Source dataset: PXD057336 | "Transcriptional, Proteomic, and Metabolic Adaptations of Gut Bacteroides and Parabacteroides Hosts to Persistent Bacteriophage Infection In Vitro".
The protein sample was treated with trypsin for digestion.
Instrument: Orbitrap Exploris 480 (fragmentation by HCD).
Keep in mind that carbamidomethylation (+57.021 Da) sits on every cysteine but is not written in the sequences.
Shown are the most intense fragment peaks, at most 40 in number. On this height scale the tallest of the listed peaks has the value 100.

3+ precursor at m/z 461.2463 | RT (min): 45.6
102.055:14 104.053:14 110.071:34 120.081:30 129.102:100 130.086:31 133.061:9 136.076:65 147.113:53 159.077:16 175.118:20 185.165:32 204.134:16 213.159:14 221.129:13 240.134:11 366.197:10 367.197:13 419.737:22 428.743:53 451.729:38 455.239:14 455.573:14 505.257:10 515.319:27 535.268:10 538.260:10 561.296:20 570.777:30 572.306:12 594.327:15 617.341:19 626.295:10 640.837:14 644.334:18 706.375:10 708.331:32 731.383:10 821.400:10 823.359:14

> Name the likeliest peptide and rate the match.
TGEHLIHNLYGK
Probability correct: 99%

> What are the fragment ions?
147.113 (y(1)) | 204.134 (y(2)) | 367.197 (y(3)) | 594.327 (y(5)) | 731.383 (y(6)) | 366.197 (y(6)(2+)) | 640.837 (y(11)(2+)) | 159.077 (b(2)) | 538.260 (b(5)) | 451.729 (b(8)(2+)) | 129.102 (y(1)-H2O) | 130.086 (y(1)-NH3) | 455.239 (prec-H2O(3+)) | 455.573 (prec-NH3(3+)) | 102.055 (imm E) | 110.071 (imm H) | 136.076 (imm Y)

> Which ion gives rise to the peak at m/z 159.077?
m/z 159.077 corresponds to b(2), i.e. the first 2 residues (TG), charge 1+.